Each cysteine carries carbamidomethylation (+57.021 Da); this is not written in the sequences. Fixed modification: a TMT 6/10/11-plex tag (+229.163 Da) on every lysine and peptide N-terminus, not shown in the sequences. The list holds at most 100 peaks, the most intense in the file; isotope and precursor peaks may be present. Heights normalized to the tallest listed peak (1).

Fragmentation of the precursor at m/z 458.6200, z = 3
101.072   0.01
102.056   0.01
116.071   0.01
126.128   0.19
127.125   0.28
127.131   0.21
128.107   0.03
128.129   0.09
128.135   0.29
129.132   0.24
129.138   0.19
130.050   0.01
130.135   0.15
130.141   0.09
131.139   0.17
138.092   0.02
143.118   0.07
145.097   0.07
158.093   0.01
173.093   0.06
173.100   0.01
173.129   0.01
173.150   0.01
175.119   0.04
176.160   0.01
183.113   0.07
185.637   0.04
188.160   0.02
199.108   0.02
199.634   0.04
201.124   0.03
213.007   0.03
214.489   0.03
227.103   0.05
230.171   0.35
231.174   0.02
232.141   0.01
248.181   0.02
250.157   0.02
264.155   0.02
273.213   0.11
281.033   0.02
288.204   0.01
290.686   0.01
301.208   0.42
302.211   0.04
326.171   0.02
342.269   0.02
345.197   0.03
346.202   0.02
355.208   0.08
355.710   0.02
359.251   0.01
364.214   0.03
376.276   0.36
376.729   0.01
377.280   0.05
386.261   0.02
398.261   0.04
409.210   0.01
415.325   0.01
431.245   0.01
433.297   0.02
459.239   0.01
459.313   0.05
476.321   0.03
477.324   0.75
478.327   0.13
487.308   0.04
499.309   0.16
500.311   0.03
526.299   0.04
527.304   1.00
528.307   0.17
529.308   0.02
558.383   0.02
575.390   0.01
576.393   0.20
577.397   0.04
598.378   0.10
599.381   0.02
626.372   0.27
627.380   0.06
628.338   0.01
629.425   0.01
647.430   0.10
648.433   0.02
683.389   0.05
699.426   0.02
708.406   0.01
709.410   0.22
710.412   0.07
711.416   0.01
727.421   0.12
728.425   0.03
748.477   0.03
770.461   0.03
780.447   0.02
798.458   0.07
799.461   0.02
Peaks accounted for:
376.276 → y1
477.324 → y2
576.393 → y3
647.430 → y4
748.477 → y5
301.208 → b1
398.261 → b2
527.304 → b3
626.372 → b4
727.421 → b5
798.458 → b6
359.251 → y1-17
459.313 → y2-18
558.383 → y3-18
629.425 → y4-18
709.410 → b5-18
780.447 → b6-18
273.213 → a1
499.309 → a3
598.378 → a4
699.426 → a5
770.461 → a6
145.097 → internal TA-28
173.093 → internal TA
173.129 → internal VT-28
183.113 → internal VT-18
199.108 → internal PE-28
201.124 → internal VT
227.103 → internal PE
326.171 → internal PEV
102.056 → immonium E
230.171 → tag ion
126.128 → tag reporter
127.125 → tag reporter
127.131 → tag reporter
128.129 → tag reporter
128.135 → tag reporter
129.132 → tag reporter
129.138 → tag reporter
130.135 → tag reporter
130.141 → tag reporter
131.139 → tag reporter
231.174 → tag ion isotope
302.211 → b1 isotope
377.280 → y1 isotope
478.327 → y2 isotope
500.311 → a3 isotope
528.307 → b3 isotope
529.308 → b3 2nd isotope
577.397 → y3 isotope
599.381 → a4 isotope
627.380 → b4 isotope
648.433 → y4 isotope
710.412 → b5-18 isotope
711.416 → b5-18 2nd isotope
728.425 → b5 isotope
799.461 → b6 isotope
Top hit: APEVTAVTK
Reliability: 0.99
Elemental formula: C56[13C]8H110N12[15N]2O18 | Precursor mass error: +3.6 ppm | Intensity explained: 89% | Bonds covered: 8 of 8 | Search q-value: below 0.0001 | Stretches of unproven order: none

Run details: The sample derives from Mus musculus. Proteomics of mouse muscle with chronic mTORC1 stimulation through muscle-specific Tsc1 deletion, with or without PKB/Akt stimulation, compared with controls. The study tests how mTORC1 drives ubiquitin-proteasome system stimulation and muscle atrophy. The peptides result from digestion with trypsin. Measurements were performed with Q Exactive HF as the instrument.